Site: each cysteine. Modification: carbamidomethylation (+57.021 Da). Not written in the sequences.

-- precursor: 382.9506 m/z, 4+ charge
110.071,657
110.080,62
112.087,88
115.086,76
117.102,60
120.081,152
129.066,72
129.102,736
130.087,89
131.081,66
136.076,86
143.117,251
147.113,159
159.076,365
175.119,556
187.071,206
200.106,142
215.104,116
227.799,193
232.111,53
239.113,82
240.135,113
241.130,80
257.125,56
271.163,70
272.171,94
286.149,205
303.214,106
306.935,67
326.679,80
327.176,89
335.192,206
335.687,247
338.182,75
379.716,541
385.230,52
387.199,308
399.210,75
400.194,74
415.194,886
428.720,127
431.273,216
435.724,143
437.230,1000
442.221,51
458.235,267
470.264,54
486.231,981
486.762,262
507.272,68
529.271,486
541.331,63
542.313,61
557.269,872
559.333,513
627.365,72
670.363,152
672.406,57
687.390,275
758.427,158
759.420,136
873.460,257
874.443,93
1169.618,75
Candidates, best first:
1. REEAAVDAQQQKR (confidence 99%)
Elemental formula: C61H105N23O23
Calculated monoisotopic mass: 1527.7754 Da
Matched intensity: 65%
Bonds covered: 12 of 12
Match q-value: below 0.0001
From protein: Plectin (Plec, Q9QXS1)
Organism: Mus musculus
Neutral mass: 1527.773 Da
Residues the ladder does not order: none
Assigned peaks:
mz,ion
112.087,immonium R-NH3
159.076,DA-CO internal
175.119,y1
187.071,DA internal
215.104,VD internal
257.125,QQ internal
286.149,b2
303.214,y2
335.687,y5-NH3²⁺
379.716,y6²⁺
387.199,a3
415.194,b3
428.720,y7-NH3²⁺
431.273,y3
437.230,y7²⁺
458.235,y12³⁺
486.231,b4
486.762,y8²⁺
529.271,a5
557.269,b5
559.333,y4
670.363,y5-NH3
687.390,y5
758.427,y6
873.460,y7

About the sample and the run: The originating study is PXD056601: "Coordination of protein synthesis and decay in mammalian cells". Organism of origin: Mus musculus. The peptides come from proteins digested with trypsin. Recorded with HCD fragmentation (instrument: Orbitrap Exploris 480).